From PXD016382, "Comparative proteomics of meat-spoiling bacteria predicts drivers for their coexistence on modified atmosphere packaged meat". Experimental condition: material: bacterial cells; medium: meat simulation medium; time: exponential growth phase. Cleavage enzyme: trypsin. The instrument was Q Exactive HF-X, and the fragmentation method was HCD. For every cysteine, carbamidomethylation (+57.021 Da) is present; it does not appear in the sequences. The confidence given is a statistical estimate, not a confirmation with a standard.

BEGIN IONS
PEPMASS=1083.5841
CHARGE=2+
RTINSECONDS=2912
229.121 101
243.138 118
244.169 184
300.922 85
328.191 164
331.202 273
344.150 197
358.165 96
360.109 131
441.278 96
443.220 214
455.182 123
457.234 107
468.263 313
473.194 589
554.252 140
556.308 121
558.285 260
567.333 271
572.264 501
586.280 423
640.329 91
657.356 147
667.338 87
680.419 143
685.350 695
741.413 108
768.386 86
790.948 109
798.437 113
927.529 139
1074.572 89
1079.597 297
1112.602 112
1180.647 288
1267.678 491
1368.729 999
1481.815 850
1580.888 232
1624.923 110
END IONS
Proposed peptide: IEDDLVITSTGNEVIVHSPK
Match probability: 0.99
Intensity explained: 85%
Cleavages seen: 14 of 19
Observed mass: 2165.154 Da
Stretches of unproven order: I1-E2, G11-V14, P19-K20
Matched peaks: y2+ (244.169), y3+ (331.202), y4+ (468.263), y5+ (567.333), y6+ (680.419), y10+ (1079.597), y11+ (1180.647), y12+ (1267.678), y13+ (1368.729), y14+ (1481.815), y14++ (741.413), y15+ (1580.888), y15++ (790.948), b2+ (243.138), b3+ (358.165), b4+ (473.194), b5+ (586.280), b6+ (685.350), b7+ (798.437), b4-H2O+ (455.182), b6-H2O+ (667.338), a5+ (558.285), a6+ (657.356), p-H2O++ (1074.572), internal-DL (229.121), internal-DLV (328.191), internal-DDL (344.150), internal-EDD (360.109), internal-DLVI (441.278), internal-DDLV (443.220)